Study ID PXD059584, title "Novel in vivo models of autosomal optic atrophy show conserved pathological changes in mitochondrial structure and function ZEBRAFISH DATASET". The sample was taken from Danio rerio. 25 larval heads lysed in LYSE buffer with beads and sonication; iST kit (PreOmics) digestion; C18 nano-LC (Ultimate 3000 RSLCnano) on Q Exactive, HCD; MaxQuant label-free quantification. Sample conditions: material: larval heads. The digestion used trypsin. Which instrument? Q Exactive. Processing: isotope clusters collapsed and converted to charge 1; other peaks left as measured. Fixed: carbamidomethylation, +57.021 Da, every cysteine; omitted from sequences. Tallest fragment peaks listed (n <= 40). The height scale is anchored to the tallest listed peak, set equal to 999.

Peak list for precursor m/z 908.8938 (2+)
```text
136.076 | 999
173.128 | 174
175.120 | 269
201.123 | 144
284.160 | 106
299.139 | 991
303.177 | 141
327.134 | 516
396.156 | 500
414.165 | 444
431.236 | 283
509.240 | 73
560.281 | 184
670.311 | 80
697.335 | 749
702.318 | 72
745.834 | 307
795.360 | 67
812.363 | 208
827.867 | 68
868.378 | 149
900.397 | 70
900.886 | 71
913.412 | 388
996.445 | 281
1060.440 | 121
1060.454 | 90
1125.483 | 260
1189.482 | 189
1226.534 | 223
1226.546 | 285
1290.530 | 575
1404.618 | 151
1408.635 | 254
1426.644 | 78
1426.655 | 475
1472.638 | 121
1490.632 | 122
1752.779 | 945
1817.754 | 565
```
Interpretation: YYSLTEM(ox)TDHEQQR 0.99
Error: -0.2 ppm | Cleavages seen: 12 of 13 | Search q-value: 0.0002 | Protein: Creatine kinase S-type, mitochondrial (ckmt2a, A0A2R9YJH5) | Protein's organism: Danio rerio | Neutral mass: 1815.773 Da | Residues the ladder does not order: none
What each peak is: 175.120 (y1 +R); 303.177 (y2 +Q); 431.236 (y3 +Q); 560.281 (y4 +E); 697.335 (y5 +H); 812.363 (y6 +D); 913.412 (y7 +T); 1060.454 (y8 +M(ox)); 1189.482 (y9 +E); 1290.530 (y10 +T); 702.318 (y11++ +L); 1490.632 (y12 +S); 745.834 (y12++); 327.134 (b2 +YY); 414.165 (b3 +S); 996.445 (y8-CH4SO); 1125.483 (y9-CH4SO); 1226.534 (y10-CH4SO); 670.311 (y11-CH4SO++); 1426.655 (y12-CH4SO); 1472.638 (y12-H2O); 396.156 (b3-H2O); 509.240 (b4-H2O); 299.139 (a2); 900.397 (precursor-NH3++); 173.128 (int(SL-CO)); 201.123 (int(SL)); 136.076 (immonium Y)